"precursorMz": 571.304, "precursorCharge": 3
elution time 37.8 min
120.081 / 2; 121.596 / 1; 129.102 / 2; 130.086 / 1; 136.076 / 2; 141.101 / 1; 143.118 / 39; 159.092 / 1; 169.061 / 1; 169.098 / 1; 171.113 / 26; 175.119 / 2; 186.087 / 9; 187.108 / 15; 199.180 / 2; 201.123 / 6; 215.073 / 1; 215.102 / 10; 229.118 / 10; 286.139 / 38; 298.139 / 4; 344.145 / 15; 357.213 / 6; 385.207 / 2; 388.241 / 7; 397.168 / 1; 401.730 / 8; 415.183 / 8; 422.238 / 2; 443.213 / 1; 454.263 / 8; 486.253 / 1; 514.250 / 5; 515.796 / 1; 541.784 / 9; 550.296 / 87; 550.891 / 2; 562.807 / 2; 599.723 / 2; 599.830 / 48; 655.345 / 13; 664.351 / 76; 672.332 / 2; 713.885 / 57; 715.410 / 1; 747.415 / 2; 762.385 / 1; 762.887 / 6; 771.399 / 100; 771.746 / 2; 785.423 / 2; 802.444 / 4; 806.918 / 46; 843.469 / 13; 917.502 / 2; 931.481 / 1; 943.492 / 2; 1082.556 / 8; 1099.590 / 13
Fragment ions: 175.119 [y1 +R] | 388.241 [y3 +RG] | 401.730 [y7 2+] | 1099.590 [y10 +PAE] | 550.296 [y10 2+] | 599.830 [y11 2+ +V] | 664.351 [y12 2+ +E] | 713.885 [y13 2+ +V] | 771.399 [y14 2+ +D] | 806.918 [y15 2+ +A] | 171.113 [b2 +VA] | 286.139 [b3 +D] | 385.207 [b4 +V] | 514.250 [b5 +E] | 785.423 [y7-NH3] | 1082.556 [y10-NH3] | 541.784 [y10-NH3 2+] | 655.345 [y12-H2O 2+] | 762.887 [y14-NH3 2+] | 143.118 [a2] | 357.213 [a4] | 486.253 [a5] | 141.101 [internal PA-CO] | 169.098 [internal PA] | 187.108 [internal DV-CO] | 201.123 [internal VE-CO] | 215.102 [internal DV] | 229.118 [internal VE] | 298.139 [internal PAE] | 344.145 [internal DVE] | 415.183 [internal ADVE] | 443.213 [internal DVEV]
Sequence: VADVEVPAELTAERGR 99%
Modified residues: none
Elemental formula: C72H122N22O26
Intensity explained: 90%
Bond coverage: 9 of 15
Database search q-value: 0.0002
From protein: Nitrogenase molybdenum-iron protein beta chain (nifK, Q0RAV6)
Organism: Frankia alni
Observed mass: 1710.890 Da
Order not fixed by the main ion series: P7-E9, L10-E13, R14-G15

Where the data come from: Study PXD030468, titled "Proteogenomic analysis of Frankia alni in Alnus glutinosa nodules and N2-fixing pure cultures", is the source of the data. Material from Frankia alni was analysed. Sample conditions: strain: ACN14a. Proteins were proteolysed with trypsin. Instrument for these spectra: Q Exactive HF.